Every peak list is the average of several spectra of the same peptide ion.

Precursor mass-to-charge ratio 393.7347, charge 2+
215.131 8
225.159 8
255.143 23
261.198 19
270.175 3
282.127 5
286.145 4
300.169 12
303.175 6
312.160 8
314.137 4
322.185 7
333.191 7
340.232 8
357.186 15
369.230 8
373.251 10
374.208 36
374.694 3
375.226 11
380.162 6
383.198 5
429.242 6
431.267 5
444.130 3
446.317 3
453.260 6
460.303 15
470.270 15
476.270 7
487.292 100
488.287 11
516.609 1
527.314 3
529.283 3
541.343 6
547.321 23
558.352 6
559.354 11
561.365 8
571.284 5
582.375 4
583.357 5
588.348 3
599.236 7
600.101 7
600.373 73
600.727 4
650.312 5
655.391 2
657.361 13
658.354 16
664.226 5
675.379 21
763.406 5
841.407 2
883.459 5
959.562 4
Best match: WLLAGAR
Confidence: very high
Molecular formula: C37H59N11O8
Calculated monoisotopic mass: 785.4548 Da
Labelled peaks: y3-NH3 = 286.145 | b2 = 300.169 | y3 = 303.175 | y4-NH3 = 357.186 | y4 = 374.208 | y5-NH3 = 470.270 | y5 = 487.292 | y5 M+1 = 488.287 | y6-NH3 = 583.357 | y6 = 600.373

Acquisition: This sample is of Zea mays origin. Fragmentation was carried out by CID.